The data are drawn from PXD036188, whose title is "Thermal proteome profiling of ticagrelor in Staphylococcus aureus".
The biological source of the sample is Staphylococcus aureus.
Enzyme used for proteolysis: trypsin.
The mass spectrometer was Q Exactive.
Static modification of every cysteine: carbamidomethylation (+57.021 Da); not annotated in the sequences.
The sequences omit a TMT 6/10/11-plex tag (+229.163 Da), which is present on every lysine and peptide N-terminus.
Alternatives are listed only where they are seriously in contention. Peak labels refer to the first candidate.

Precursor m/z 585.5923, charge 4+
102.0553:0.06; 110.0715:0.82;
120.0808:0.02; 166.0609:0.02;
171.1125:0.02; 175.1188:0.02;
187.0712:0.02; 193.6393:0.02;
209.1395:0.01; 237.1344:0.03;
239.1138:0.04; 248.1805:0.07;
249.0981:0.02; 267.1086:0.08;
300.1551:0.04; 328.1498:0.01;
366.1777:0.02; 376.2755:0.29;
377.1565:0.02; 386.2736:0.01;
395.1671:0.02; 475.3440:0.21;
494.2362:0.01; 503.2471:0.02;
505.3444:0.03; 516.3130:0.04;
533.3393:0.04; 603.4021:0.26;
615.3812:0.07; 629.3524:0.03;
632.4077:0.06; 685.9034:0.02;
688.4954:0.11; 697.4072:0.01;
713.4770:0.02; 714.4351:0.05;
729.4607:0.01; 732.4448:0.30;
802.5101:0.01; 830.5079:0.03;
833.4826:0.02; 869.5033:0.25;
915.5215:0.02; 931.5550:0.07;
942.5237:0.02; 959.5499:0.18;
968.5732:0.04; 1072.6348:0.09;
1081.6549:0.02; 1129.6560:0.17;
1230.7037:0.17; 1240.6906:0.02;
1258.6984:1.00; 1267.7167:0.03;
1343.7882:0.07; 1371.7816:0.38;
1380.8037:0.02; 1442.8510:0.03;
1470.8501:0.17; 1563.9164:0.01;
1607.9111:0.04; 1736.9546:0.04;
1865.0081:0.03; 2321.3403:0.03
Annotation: immonium E (102.0553); immonium H (110.0715); immonium F (120.0808); int. LG (171.1125); int. GE (187.0712); b1^2 (193.6393); int. VH-CO (209.1395); int. VH (237.1344); int. HE-CO (239.1138); int. HE-H2O (249.0981); int. HE (267.1086); int. ELG (300.1551); int. PTE (328.1498); int. VHE (366.1777); y1 (376.2755); int. HEQ-H2O (377.1565); b1 (386.2736); int. HEQ (395.1671); y2 (475.3440); int. VHEQ (494.2362); a2 (505.3444); b2-NH3 (516.3130); b2 (533.3393); y3 (603.4021); b3-NH3 (615.3812); b3 (632.4077); y4-H2O (714.4351); b4 (729.4607); y4 (732.4448); a5 (802.5101); b5 (830.5079); y5 (869.5033); a6 (931.5550); b6-NH3 (942.5237); b6 (959.5499); y6 (968.5732); b7 (1072.6348); y7 (1081.6549); b8 (1129.6560); a9 (1230.7037); b9-H2O (1240.6906); b9 (1258.6984); y9 (1267.7167); a10 (1343.7882); b10 (1371.7816); y10 (1380.8037); a11 (1442.8510); b11 (1470.8501); b12 (1607.9111); b13 (1736.9546); b14 (1865.0081)
Best candidate: RFVPTELGEIVHEQVK, 0.99
Molecular formula: C101[13C]8H177N25[15N]2O29; Calculated mass: 2338.3415 Da; Mass error: -0.6 ppm; Matched intensity: 94%; Protein's organism: Staphylococcus aureus; Order not fixed by the main ion series: none